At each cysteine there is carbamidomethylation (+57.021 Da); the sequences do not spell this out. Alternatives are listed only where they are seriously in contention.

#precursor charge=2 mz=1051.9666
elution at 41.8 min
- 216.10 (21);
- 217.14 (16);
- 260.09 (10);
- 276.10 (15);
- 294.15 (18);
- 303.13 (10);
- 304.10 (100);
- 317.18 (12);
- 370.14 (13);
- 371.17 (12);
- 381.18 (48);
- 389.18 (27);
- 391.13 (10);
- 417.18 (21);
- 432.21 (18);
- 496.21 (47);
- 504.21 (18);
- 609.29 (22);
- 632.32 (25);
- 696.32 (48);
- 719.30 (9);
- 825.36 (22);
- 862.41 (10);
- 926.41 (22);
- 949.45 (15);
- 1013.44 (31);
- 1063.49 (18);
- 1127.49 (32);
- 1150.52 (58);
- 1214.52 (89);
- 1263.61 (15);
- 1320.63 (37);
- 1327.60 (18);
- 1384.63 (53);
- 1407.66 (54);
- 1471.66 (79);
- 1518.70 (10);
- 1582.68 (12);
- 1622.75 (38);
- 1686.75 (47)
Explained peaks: 294.15 [y2], 381.18 [y3], 496.21 [y4], 609.29 [y5], 696.32 [y6], 825.36 [y7], 926.41 [y8], 1013.44 [y9], 1127.49 [y10], 1214.52 [y11], 1327.60 [y12], 1384.63 [y13], 1471.66 [y14], 1686.75 [y16], 304.10 [b3], 417.18 [b4], 504.21 [b5], 719.30 [b7], 317.18 [y3-64], 432.21 [y4-64], 632.32 [y6-64], 862.41 [y8-64], 949.45 [y9-64], 1063.49 [y10-64], 1150.52 [y11-64], 1263.61 [y12-64], 1320.63 [y13-64], 1407.66 [y14-64], 1582.68 [y15-17], 1622.75 [y16-64], 276.10 [a3], 389.18 [a4], 216.10 [int SQ], 303.13 [int SQS]
Putative peptide: GDMISQSGLSNSTESLDSM[Oxidation]K [confident]
Calculated mass: 2101.9144 Da; Taxon: Mus musculus

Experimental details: Organism: Mus musculus. GFP nanobody immunoisolation; DTT reduction, IAA alkylation, TCA/acetone precipitation, trypsin/LysC digestion, HLB desalting; 20% of peptides analysed by nano-LC-MS/MS on a Q Exactive Plus with an 85 min gradient. Recorded for this sample: genotype: PSD95-GFP knock-in, Cre in vGAT inhibitory neurons; neuron type: inhibitory; extract: GFP nanobody pull-down of PSD95 complexes. The proteins had been digested by trypsin. The method of fragmentation was HCD.